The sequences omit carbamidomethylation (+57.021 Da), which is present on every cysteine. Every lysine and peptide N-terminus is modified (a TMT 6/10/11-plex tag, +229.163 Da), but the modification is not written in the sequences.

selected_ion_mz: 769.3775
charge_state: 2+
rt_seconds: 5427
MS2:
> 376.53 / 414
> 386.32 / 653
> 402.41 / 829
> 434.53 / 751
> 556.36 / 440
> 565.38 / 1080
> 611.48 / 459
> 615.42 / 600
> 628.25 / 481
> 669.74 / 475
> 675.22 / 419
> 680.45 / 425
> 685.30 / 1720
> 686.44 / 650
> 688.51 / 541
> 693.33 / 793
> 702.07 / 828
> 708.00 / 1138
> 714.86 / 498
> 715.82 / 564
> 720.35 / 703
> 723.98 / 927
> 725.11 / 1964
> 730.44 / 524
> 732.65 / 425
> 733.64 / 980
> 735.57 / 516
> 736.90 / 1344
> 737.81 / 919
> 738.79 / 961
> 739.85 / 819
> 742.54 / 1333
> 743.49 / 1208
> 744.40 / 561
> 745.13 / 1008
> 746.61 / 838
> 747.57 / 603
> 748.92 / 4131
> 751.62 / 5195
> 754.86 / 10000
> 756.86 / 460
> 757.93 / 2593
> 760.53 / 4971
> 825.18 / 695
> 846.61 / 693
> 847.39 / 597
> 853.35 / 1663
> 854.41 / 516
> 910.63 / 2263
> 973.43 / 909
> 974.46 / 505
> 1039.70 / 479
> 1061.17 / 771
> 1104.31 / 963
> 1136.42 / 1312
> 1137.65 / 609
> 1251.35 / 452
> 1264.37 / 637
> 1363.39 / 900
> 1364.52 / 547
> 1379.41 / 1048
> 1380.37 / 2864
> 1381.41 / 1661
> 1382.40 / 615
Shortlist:
* GFMCQGPEQVR: 99%
Elemental formula: C62[13C]4H105N18[15N]O19S2 | Precursor mass error: +1.6 ppm | Bonds covered: 8 of 10 | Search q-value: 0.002 | Taxon: Mus musculus | Neutral mass: 1536.740 Da | Order taken from the database: G1-F2, P7-E8
Assigned peaks: 402.41 = y3; 565.38 = b3; 628.25 = y5; 685.30 = y6; 686.44 = y6 13C; 725.11 = b4; 760.53 = prec-18^2; 853.35 = b5; 854.41 = b5 13C; 973.43 = y8; 974.46 = y8 13C; 1104.31 = y9; 1136.42 = b8; 1264.37 = b9; 1363.39 = b10; 1364.52 = b10 13C

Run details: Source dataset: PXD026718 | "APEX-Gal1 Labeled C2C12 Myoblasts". This sample is of Mus musculus origin. Sample details: strain: C2C12; material: myoblast cells; treatment: APEX-galectin-1 proximity labeling; extract: streptavidin enrichment of biotinylated proteins. Peptides were generated by digestion with trypsin. Instrument: Orbitrap Fusion (fragmentation by CID). Fragments were measured at unit resolution, so match them within 0.5 m/z.